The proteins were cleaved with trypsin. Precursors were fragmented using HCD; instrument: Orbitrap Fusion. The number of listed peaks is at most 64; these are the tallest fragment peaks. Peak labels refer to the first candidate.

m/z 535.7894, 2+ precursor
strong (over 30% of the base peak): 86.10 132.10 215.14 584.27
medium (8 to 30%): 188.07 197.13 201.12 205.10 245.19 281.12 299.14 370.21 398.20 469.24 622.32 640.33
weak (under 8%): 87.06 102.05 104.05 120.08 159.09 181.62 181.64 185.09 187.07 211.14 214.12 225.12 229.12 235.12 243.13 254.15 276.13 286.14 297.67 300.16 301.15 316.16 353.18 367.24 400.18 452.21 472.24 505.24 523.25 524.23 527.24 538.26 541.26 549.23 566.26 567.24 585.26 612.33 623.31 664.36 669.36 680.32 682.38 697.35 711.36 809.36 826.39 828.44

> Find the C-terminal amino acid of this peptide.
L/I, that is, leucine or isoleucine.

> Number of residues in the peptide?
10 residues in total.

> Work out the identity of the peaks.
{"86.10": "L/I immonium", "584.27": "int PSNVAD", "132.10": "y1", "215.14": "a2", "398.20": "int PSNV", "299.14": "int PSN", "622.32": "b6-H2O", "245.19": "y2", "201.12": "int DL-CO", "640.33": "b6", "469.24": "int PSNVA", "281.12": "int PSN-H2O", "523.25": "b5-H2O", "826.39": "b8", "243.13": "b2", "229.12": "int DL", "187.07": "int AD", "541.26": "b5", "225.12": "b2-H2O", "623.31": "b6-NH3", "185.09": "int PS", "214.12": "int NV", "300.16": "int ADL", "286.14": "int VAD", "524.23": "b5-NH3", "102.05": "a1", "828.44": "y8", "87.06": "N immonium", "211.14": "int LP", "301.15": "int SNV", "400.18": "int NVAD", "612.33": "a6"}

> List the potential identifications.
ELPSNVADLL
Confidence: very high, 99%

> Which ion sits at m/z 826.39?
Peak at m/z 826.39, assigned b8: the first 8 residues (ELPSNVAD), charge 1+.

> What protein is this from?
Eukaryotic initiation factor 4A-1 (EIF4A1, P41376), residues 403 to 412; number of other genes with the same peptide: 7.

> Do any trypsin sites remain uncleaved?
No site was missed.